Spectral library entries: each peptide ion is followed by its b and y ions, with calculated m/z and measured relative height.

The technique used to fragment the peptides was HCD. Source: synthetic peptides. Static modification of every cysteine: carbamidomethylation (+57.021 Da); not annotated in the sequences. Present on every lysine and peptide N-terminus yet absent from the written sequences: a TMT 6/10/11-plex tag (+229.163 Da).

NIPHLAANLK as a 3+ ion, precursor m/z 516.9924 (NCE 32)
346.208: 100 [b(4)++]
745.477: 44 [y(5)]
457.297: 38 [b(2)]
438.269: 35 [b(6)++]
402.750: 34 [b(5)++]
674.440: 34 [y(4)]
603.403: 24 [y(3)]
691.409: 21 [b(4)]
376.276: 20 [y(1)]
473.787: 13 [b(7)++]
489.360: 12 [y(2)]
858.561: 11 [y(6)]
530.809: 10 [b(8)++]
554.350: 8 [b(3)]
587.351: 4 [b(9)++]
344.213: 3 [b(1)]
546.840: 1 [y(8)++]
804.493: 1 [b(5)]
995.620: 1 [y(7)]

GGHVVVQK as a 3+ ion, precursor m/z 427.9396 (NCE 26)
290.674: 100 [b(4)++]
603.403: 79 [y(3)]
481.272: 78 [b(3)]
340.208: 75 [b(5)++]
504.334: 73 [y(2)]
241.140: 40 [b(3)++]
376.276: 36 [y(1)]
702.471: 28 [y(4)]
580.340: 25 [b(4)]
389.742: 12 [b(6)++]
679.409: 9 [b(5)]
252.671: 8 [y(2)++]
302.205: 8 [y(3)++]
453.772: 5 [b(7)++]
351.739: 3 [y(4)++]
778.477: 3 [b(6)]
344.213: 2 [b(2)]

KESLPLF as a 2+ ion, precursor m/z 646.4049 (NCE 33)
458.797: 100 [b(4)++]
563.865: 84 [b(6)++]
507.323: 55 [b(5)++]
376.223: 34 [y(3)]
916.587: 26 [b(4)]
803.503: 11 [b(3)]
279.170: 9 [y(2)]
587.428: 4 [b(1)]
716.471: 4 [b(2)]
166.086: 3 [y(1)]
489.307: 2 [y(4)]

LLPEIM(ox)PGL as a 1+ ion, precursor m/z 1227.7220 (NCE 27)
456.338: 100 [b(2)]
942.553: 90 [b(6)]
795.518: 81 [b(5)]
772.391: 57 [y(7)]
682.434: 42 [b(4)]
343.254: 20 [b(1)]
885.475: 15 [y(8)]
286.176: 8 [y(3)]
433.212: 8 [y(4)]
1096.627: 4 [b(8)]
553.391: 3 [b(3)]
546.296: 2 [y(5)]
1039.606: 2 [b(7)]

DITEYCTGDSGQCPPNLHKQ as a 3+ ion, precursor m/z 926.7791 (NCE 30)
531.817: 100 [y(7)++]
1062.626: 47 [y(7)]
688.371: 31 [b(4)]
851.435: 27 [b(5)]
641.393: 26 [y(3)]
965.573: 26 [y(6)]
504.334: 21 [y(2)]
1011.465: 17 [b(6)]
345.197: 15 [b(1)]
483.290: 15 [y(6)++]
1284.562: 14 [b(9)]
458.281: 11 [b(2)]
611.832: 11 [y(8)++]
559.329: 9 [b(3)]
321.200: 8 [y(3)++]
747.888: 8 [y(11)++]
754.477: 8 [y(4)]
1112.513: 8 [b(7)]
147.076: 7 [y(1)]
868.520: 6 [y(5)]
1222.656: 6 [y(8)]
1556.674: 6 [b(12)]
1169.535: 4 [b(8)]
1371.594: 4 [b(10)]
1716.704: 4 [b(13)]
377.742: 3 [y(4)++]
704.372: 3 [y(10)++]
1428.615: 3 [b(11)]
434.764: 2 [y(5)++]
675.861: 2 [y(9)++]
805.401: 2 [y(12)++]
833.912: 2 [y(13)++]
884.436: 2 [y(14)++]

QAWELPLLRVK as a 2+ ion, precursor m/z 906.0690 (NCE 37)
376.276: 100 [y(1)]
358.229: 53 [b(1)]
744.388: 44 [b(4)]
954.666: 43 [y(6)]
429.266: 36 [b(2)]
1453.909: 30 [y(10)]
1067.750: 29 [y(7)]
1382.872: 24 [y(9)]
857.472: 23 [b(5)]
1196.793: 20 [y(8)]
615.345: 14 [b(3)]
668.901: 12 [b(9)++]
727.458: 12 [y(10)++]
534.379: 8 [y(7)++]
475.344: 7 [y(2)]
631.445: 5 [y(3)]
718.435: 5 [b(10)++]
1336.794: 5 [b(9)]
691.940: 4 [y(9)++]
744.529: 4 [y(4)]